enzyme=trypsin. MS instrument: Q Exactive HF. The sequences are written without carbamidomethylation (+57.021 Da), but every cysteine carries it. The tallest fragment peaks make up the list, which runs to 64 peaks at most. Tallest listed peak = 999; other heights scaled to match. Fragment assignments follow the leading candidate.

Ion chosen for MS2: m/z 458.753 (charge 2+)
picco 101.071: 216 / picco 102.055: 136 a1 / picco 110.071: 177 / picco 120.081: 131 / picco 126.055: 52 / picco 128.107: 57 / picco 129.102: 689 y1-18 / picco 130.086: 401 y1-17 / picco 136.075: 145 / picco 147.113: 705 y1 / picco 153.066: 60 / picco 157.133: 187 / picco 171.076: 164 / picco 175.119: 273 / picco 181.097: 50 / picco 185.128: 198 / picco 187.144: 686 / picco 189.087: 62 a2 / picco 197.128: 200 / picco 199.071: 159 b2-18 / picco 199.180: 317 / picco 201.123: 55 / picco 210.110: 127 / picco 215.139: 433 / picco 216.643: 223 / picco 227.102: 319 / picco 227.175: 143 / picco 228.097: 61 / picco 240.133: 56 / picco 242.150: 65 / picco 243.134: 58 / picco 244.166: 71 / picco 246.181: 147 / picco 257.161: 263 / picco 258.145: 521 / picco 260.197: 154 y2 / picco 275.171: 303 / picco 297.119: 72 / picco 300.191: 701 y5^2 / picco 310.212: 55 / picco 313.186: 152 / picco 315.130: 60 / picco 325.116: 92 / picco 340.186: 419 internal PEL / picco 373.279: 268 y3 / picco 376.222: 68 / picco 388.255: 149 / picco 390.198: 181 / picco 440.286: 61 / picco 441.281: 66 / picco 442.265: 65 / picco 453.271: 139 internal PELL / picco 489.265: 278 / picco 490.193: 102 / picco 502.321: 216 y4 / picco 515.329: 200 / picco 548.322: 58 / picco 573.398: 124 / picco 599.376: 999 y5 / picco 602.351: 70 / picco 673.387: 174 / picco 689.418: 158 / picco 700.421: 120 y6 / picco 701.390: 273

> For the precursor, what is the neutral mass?
915.491 Da. Working: subtract the proton mass 1.00728 from the m/z, then multiply by 2.

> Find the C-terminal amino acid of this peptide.
Residue: lysine (K).

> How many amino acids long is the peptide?
8 residues.

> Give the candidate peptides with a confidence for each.
ESTPELLK (0.99)

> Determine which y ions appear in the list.
y1, y2, y3, y4, y5 and y6.

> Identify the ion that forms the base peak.
It is y5 at m/z 599.376: the last 5 residues (PELLK), charge 1+.